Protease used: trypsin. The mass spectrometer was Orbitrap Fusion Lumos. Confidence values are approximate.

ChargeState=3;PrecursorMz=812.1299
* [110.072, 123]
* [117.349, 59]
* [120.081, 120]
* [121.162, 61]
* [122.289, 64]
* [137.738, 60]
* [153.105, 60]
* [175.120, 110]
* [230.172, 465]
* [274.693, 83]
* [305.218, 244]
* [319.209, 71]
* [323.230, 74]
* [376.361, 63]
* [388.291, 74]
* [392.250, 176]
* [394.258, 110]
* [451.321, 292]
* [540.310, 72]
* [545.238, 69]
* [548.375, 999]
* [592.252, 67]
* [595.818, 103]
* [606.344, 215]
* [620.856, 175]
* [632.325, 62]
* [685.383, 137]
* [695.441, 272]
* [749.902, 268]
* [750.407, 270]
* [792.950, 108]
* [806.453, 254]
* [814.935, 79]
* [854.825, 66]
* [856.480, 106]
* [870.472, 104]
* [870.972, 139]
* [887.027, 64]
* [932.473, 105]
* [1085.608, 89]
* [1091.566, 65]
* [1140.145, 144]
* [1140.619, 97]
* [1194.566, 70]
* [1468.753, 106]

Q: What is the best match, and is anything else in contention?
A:
1. (+304.21)-SVDK(+304.21)SDEELQFPK(+304.21): almost certain, 99%

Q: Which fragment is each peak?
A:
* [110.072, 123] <unknown>
* [117.349, 59] <unknown>
* [120.081, 120] <imm F>
* [121.162, 61] <unknown>
* [122.289, 64] <unknown>
* [137.738, 60] <unknown>
* [153.105, 60] <unknown>
* [175.120, 110] <unknown>
* [230.172, 465] <unknown>
* [274.693, 83] <y2^2+>
* [305.218, 244] <whole tag>
* [319.209, 71] <unknown>
* [323.230, 74] <unknown>
* [376.361, 63] <unknown>
* [388.291, 74] <unknown>
* [392.250, 176] <b1>
* [394.258, 110] <unknown>
* [451.321, 292] <y1>
* [540.310, 72] <unknown>
* [545.238, 69] <unknown>
* [548.375, 999] <y2>
* [592.252, 67] <unknown>
* [595.818, 103] <unknown>
* [606.344, 215] <b3>
* [620.856, 175] <b6^2+>
* [632.325, 62] <unknown>
* [685.383, 137] <b7^2+>
* [695.441, 272] <y3>
* [749.902, 268] <b8^2+>
* [750.407, 270] <b8^2+ iso1>
* [792.950, 108] <unknown>
* [806.453, 254] <b9^2+>
* [814.935, 79] <unknown>
* [854.825, 66] <unknown>
* [856.480, 106] <unknown>
* [870.472, 104] <b10^2+>
* [870.972, 139] <b10^2+ iso1>
* [887.027, 64] <unknown>
* [932.473, 105] <unknown>
* [1085.608, 89] <unknown>
* [1091.566, 65] <unknown>
* [1140.145, 144] <unknown>
* [1140.619, 97] <unknown>
* [1194.566, 70] <unknown>
* [1468.753, 106] <unknown>

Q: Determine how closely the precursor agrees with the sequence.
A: Calc. m/z 812.1264, error +4.3 ppm.